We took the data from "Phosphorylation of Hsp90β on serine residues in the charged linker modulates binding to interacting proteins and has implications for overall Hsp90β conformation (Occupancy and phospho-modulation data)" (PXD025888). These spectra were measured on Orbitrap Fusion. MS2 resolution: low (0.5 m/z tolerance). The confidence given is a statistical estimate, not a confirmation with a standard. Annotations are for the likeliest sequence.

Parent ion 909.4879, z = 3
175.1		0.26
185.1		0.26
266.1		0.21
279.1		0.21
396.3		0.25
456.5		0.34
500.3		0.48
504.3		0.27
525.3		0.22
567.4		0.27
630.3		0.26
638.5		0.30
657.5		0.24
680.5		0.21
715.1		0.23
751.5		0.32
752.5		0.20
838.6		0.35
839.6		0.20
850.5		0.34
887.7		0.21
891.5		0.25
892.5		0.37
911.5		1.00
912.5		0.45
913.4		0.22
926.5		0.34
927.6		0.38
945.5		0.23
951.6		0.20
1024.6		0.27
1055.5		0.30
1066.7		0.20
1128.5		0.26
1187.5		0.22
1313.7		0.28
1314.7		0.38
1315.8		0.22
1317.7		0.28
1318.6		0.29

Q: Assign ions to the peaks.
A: y11 = 1314.7, y7 = 838.6, b8 = 850.5, y6 = 751.5, y5 = 638.5, b5 = 567.4, b10 = 1128.5, y3 = 396.3, y13^2 = 715.1, y4 = 525.3, y11 13C = 1315.8, b6 = 680.5, y2-17 = 266.1, y8 = 951.6, y7 13C = 839.6, y9 = 1066.7

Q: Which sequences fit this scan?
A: SEDK[Label:13C(6)15N(2)]VIAVYDLGGGTFDISILEIQK[Label:13C(6)15N(2)]
Probability: 99%

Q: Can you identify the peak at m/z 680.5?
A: Assignment for m/z 680.5: b6, i.e. the first 6 residues (SEDKVI), charge 1+.